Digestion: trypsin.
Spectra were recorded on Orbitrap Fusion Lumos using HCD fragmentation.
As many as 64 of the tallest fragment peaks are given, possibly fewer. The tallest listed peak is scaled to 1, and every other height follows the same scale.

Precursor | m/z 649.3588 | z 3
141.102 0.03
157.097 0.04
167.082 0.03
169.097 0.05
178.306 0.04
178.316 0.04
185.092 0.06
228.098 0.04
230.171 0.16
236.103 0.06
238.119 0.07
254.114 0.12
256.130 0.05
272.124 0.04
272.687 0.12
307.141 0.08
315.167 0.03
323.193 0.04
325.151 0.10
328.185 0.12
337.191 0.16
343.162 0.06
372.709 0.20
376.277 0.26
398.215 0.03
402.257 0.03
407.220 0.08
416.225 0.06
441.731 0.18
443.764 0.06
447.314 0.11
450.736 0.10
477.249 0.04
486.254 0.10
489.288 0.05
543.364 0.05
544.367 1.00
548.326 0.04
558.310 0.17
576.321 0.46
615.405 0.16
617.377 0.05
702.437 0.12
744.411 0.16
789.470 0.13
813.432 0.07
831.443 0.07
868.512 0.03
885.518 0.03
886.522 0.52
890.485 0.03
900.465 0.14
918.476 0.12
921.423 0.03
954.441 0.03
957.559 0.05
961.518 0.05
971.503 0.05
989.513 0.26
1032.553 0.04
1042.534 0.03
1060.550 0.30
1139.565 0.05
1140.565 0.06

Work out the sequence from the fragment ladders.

Given a precursor m/z of 649.3588 and a charge of 3+, the neutral mass equals 1945.055 Da.

The y ladder begins at 19.018 (water plus a proton) and is read from the C-terminus:
y1 376.277: +357.259 = K(+229.16)
y2 447.314: +71.037 = A
y3 544.367: +97.053 = P
y4 615.405: +71.038 = A
y5 702.437: +87.032 = S
y6 789.470: +87.033 = S
y7 886.522: +97.052 = P
y8 957.559: +71.037 = A
Gap from the last y ion to MH+: 988.50 = a gap of unknown composition

Take a proton (1.007) as the start and read the b series from the N-terminus:
b2 402.257: +401.250 = possibly A + T, after taking off the terminal +229.16
b3 489.288: +87.031 = S
b4 576.321: +87.033 = S
b6 744.411: +168.090 = possibly A + P
b7 831.443: +87.032 = S
b8 918.476: +87.033 = S
b9 989.513: +71.037 = A
b10 1060.550: +71.037 = A

Reading, N- to C-terminus: [401.250]SS[168.090]SSAAPSSAPAK[TMT6plex] (unresolved stretches are given as masses).

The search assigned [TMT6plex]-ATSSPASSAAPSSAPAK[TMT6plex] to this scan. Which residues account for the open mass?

The gap of 401.250 is [TMT6plex]-AT, calculated 401.248.
The gap of 168.090 is PA, calculated 168.090.
The whole peptide comes to 1945.052 Da, against 1945.055 measured.

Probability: 0.99
Explained peaks: 141.102: PA-CO internal, 157.097: SP-CO internal, 167.082: SP-H2O internal, 169.097: PA internal, 185.092: SP internal, 230.171: intact tag, 238.119: SPA-H2O internal, 254.114: SSP-H2O internal, 256.130: SPA internal, 272.124: SSP internal, 272.687: y3++, 343.162: SSPA internal, 376.277: y1, 402.257: b2, 443.764: y7++, 447.314: y2, 489.288: b3, 544.367: y3, 548.326: a4, 576.321: b4, 615.405: y4, 702.437: y5, 744.411: b6, 789.470: y6, 813.432: b7-H2O, 831.443: b7, 868.512: y7-H2O, 886.522: y7, 890.485: a8, 900.465: b8-H2O, 918.476: b8, 957.559: y8, 961.518: a9, 971.503: b9-H2O, 989.513: b9, 1032.553: a10, 1042.534: b10-H2O, 1060.550: b10